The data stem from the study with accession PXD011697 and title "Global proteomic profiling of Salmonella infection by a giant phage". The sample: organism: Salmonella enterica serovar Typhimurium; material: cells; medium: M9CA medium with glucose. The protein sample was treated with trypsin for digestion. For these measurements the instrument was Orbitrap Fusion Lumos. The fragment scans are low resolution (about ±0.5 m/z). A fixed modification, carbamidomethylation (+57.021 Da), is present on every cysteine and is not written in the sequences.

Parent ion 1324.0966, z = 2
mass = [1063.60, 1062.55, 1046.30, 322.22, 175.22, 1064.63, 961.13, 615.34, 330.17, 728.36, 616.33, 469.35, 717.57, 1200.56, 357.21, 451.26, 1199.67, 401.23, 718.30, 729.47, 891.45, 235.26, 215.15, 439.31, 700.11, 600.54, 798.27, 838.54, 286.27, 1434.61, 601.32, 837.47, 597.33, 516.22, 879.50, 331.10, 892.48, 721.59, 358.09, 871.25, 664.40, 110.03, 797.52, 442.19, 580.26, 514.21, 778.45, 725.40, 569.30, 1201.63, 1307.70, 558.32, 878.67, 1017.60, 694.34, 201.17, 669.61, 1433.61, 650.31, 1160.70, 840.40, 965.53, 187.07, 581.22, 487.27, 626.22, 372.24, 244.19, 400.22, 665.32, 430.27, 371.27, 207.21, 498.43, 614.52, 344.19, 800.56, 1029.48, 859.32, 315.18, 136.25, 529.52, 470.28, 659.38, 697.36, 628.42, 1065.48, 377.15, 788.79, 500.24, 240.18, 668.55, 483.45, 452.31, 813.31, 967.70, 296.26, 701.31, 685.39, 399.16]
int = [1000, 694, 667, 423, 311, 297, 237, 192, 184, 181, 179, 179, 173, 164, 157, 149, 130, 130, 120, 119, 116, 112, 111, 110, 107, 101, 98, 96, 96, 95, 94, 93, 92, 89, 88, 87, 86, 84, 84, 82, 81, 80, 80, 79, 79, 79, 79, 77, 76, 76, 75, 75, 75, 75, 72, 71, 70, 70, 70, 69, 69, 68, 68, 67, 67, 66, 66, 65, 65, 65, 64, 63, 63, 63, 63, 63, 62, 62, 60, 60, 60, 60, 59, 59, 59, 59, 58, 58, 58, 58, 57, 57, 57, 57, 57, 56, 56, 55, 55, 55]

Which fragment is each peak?
175.22 (y1), 322.22 (y2), 451.26 (y3), 580.26 (y4), 837.47 (y7), 965.53 (y8), 1062.55 (y9), 1199.67 (y10), 717.57 (y12^2+), 797.52 (y13^2+), 215.15 (b2), 330.17 (b3), 558.32 (b5), 615.34 (b6), 728.36 (b7), 891.45 (b8), 597.33 (b6-18), 187.07 (a2), 110.03 (imm H), 136.25 (imm Y), 452.31 (y3 isotope)

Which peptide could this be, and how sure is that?
DVDLDGIYYCPHHPQGSIEEFR
Estimated probability: 0.99